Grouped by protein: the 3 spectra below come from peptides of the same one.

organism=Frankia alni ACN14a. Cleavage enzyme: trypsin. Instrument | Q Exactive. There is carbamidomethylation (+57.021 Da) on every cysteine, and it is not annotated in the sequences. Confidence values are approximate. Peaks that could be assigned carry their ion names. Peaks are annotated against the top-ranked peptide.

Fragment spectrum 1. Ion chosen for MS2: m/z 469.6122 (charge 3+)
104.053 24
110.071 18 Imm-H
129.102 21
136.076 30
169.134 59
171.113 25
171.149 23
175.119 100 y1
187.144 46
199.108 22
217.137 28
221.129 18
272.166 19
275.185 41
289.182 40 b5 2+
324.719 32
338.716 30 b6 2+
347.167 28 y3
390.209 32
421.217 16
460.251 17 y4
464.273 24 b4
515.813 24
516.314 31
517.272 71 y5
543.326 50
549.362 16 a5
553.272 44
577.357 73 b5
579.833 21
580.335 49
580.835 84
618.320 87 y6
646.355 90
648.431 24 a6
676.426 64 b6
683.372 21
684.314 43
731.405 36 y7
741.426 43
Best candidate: IRHGLVLTGLGDR (very high, 99%)

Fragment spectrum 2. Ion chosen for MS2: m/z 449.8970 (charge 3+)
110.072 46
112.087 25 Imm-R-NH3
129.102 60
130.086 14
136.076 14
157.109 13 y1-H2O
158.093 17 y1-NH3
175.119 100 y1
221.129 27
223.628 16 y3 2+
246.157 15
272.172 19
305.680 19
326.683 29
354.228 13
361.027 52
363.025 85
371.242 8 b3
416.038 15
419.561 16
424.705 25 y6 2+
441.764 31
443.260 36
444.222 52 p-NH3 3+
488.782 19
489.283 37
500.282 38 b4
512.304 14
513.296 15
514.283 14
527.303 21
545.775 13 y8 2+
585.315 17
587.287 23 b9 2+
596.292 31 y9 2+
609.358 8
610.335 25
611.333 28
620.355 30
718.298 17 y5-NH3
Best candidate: RTIEICERDR (very high, 99%)

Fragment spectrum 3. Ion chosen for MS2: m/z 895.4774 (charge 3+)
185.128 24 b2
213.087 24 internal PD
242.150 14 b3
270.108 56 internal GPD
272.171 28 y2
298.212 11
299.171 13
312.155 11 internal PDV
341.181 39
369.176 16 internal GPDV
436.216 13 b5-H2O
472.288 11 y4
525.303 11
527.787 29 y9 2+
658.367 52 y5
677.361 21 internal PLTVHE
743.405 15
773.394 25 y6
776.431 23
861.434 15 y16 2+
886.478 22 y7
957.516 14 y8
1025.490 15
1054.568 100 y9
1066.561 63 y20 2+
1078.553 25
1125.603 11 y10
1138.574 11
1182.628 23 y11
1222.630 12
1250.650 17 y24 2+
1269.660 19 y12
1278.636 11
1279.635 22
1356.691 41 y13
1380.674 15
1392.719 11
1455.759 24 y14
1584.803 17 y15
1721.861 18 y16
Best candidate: ALGPDVPLTVHEVSSGAPALDWTVPR (very high, 99%)

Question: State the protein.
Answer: Polysaccharide biosynthesis protein with aminopeptidase-like domain (FRAAL6242, Q0RCG0).

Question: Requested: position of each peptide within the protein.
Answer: ALGPDVPLTVHEVSSGAPALDWTVPR (77-102), IRHGLVLTGLGDR (278-290), RTIEICERDR (382-391).

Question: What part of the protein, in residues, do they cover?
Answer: Sequence coverage is 10% (49 of 479 residues).